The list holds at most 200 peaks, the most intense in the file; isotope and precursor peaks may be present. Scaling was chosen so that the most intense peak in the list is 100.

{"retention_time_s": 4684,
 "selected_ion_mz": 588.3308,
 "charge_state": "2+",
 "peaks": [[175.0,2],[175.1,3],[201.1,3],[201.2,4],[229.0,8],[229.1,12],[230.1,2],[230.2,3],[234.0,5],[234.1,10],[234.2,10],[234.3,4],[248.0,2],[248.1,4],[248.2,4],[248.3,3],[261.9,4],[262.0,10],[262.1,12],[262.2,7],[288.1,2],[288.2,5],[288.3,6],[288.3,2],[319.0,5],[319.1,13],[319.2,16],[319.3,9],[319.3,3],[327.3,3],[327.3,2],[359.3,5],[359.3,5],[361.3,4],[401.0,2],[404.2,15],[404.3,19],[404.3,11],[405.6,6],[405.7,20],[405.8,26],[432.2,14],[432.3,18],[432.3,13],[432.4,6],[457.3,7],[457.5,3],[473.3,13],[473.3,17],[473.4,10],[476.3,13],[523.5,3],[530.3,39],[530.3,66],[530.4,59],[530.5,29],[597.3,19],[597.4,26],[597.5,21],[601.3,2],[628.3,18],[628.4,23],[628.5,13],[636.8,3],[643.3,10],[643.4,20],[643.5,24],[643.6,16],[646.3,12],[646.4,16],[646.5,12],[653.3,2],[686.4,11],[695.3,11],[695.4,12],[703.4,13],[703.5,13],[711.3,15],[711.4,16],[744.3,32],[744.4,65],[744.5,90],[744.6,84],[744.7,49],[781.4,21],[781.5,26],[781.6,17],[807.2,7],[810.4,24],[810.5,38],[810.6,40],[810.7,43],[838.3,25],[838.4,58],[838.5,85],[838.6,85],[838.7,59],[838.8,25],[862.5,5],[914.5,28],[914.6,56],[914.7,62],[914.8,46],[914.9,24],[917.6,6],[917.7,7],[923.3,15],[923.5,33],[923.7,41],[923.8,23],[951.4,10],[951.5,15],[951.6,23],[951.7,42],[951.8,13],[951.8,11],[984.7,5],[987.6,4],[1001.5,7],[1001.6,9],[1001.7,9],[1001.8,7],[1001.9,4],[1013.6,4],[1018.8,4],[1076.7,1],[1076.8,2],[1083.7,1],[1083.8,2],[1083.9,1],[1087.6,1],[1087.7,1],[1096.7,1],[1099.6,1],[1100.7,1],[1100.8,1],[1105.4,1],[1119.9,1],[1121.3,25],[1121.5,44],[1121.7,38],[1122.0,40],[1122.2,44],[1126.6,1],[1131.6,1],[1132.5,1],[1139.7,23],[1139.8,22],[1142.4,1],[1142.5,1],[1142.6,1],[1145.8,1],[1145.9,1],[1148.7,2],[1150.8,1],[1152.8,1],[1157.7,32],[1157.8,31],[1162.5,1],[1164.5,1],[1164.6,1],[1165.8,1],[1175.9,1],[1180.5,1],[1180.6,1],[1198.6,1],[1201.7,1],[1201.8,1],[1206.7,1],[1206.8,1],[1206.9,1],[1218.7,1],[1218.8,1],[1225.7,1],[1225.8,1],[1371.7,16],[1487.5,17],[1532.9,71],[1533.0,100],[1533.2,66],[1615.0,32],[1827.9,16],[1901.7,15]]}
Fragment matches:
- 175.1: y1 +R
- 288.3: y2 +I
- 359.3: y3 +A
- 473.3: y4 +N
- 530.3: y5 +G
- 643.5: y6 +L
- 744.5: y7 +T
- 914.7: y9 +GI
- 262.1: b2 +[Carbamidomethyl]-GF
- 319.2: b3 +G
- 432.3: b4 +I
- 646.4: b6 +TL
- 703.4: b7 +G
- 1001.6: b10 +NAI
- 628.4: b6-H2O
- 984.7: b10-NH3
- 234.1: a2
- 404.3: a4
Best hit: [Carbamidomethyl]-GFGITLGNAIR
Chance of being right: 35%
Measured neutral mass: 1174.647 Da

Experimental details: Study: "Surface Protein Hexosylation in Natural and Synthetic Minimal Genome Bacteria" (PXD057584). Species in the dataset: Mycoplasmoides genitalium G37 and Mycoplasma mycoides subsp. capri str. GM12. Digestion was done with trypsin. What were the spectra measured on? LTQ Orbitrap Velos Pro. Fragment m/z values are accurate only to about 0.5.